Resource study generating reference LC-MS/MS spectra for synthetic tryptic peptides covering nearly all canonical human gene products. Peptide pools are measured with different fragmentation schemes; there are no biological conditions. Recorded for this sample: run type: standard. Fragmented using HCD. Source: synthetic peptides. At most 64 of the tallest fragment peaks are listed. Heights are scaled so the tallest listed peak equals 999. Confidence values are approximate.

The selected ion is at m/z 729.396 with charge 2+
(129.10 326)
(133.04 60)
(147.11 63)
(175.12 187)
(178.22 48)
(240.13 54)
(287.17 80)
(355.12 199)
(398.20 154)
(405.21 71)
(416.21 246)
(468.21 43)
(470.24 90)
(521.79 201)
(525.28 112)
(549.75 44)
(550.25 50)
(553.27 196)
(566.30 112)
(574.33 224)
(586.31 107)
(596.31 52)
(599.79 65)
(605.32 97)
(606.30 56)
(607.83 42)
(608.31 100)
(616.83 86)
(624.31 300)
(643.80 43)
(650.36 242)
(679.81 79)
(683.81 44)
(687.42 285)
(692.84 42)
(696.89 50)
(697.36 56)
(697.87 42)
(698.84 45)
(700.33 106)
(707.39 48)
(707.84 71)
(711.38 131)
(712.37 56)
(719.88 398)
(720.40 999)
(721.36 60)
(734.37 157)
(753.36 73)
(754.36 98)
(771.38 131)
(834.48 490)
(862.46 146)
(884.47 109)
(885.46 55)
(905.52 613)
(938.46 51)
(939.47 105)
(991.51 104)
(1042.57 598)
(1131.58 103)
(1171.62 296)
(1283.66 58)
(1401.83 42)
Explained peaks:
175.12  y1
287.17  b3
398.20  b4-H2O
416.21  b4
521.79  y9++
525.28  a5
553.27  b5
574.33  y5
586.31  y10++
596.31  a6
606.30  b6-H2O
624.31  b6
650.36  y11++
687.42  y6
720.40  prec-H2O++
753.36  b7-H2O
754.36  b7-NH3
771.38  b7
834.48  y7
884.47  b8
905.52  y8
1042.57  y9
1171.62  y10
1283.66  b12
Suggested sequence: GTKEHAFLSAQLR, firm
Modified residues: none
Elemental formula: C64H104N20O19
Theoretical neutral mass: 1456.7787 Da
Matched intensity: 62%
Bonds covered: 8 of 12
Neutral mass: 1456.777 Da
Order not fixed by the main ion series: G1-T2, S9-L12